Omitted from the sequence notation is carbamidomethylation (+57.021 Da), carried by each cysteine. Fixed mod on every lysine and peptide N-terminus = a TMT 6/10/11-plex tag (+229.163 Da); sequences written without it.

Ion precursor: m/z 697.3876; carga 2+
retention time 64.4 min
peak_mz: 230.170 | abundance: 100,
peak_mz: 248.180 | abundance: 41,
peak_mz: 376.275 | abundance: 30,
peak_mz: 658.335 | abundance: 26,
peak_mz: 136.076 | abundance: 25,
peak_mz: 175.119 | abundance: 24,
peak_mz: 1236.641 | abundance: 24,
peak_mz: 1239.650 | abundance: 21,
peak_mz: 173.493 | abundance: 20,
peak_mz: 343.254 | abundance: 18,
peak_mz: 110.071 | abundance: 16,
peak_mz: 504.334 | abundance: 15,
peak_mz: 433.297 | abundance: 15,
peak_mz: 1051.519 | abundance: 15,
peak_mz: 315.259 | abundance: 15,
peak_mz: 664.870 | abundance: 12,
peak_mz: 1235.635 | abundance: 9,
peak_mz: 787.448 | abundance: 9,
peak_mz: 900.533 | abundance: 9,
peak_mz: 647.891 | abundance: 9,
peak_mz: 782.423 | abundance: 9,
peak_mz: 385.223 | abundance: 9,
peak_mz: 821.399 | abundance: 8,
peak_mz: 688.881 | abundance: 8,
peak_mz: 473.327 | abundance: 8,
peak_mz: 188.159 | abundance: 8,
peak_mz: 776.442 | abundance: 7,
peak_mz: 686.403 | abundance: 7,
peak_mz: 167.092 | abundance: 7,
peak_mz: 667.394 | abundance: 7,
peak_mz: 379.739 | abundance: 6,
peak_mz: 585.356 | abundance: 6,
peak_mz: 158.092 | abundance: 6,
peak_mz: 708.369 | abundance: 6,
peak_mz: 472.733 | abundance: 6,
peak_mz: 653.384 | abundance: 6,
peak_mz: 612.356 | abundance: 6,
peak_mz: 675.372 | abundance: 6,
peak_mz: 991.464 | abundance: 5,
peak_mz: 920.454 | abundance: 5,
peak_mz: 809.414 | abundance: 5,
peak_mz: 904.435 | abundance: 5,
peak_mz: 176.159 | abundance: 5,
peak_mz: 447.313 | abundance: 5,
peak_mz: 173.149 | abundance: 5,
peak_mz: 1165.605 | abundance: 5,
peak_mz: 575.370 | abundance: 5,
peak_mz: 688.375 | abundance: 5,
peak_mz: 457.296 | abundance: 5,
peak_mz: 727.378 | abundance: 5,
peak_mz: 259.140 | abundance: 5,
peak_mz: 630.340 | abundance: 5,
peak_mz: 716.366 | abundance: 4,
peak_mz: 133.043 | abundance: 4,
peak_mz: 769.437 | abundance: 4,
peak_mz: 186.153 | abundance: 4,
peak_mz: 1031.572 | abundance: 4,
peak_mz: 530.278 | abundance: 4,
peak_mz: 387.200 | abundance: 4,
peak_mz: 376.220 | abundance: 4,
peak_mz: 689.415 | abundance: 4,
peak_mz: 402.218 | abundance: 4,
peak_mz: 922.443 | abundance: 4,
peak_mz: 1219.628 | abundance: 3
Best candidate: LNQTTLMSTR - 99%
Calculated mass: 1392.7598 Da
Share of listed intensity explained: 37%
Cleavages seen: 8 of 9
Measured neutral mass: 1392.761 Da
Annotation:
y1-NH3: 158.092
y1: 175.119
intact tag: 230.170
y2-NH3: 259.140
a1: 315.259
b1: 343.254
b2: 457.296
b3: 585.356
b4: 686.403
parent-H2O 2+: 688.375
parent-H2O 2+ isotope: 688.881
y6: 708.369
b5-H2O: 769.437
b5: 787.448
y7: 809.414
b6: 900.533
y8-NH3: 920.454
b7: 1031.572
y9: 1051.519

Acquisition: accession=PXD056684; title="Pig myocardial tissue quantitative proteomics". The sample material stems from Sus scrofa domesticus. Sample details: strain: Large White; material: myocardial tissue. Peptides were generated by digestion with trypsin. Instrument and fragmentation method: Orbitrap Fusion, HCD.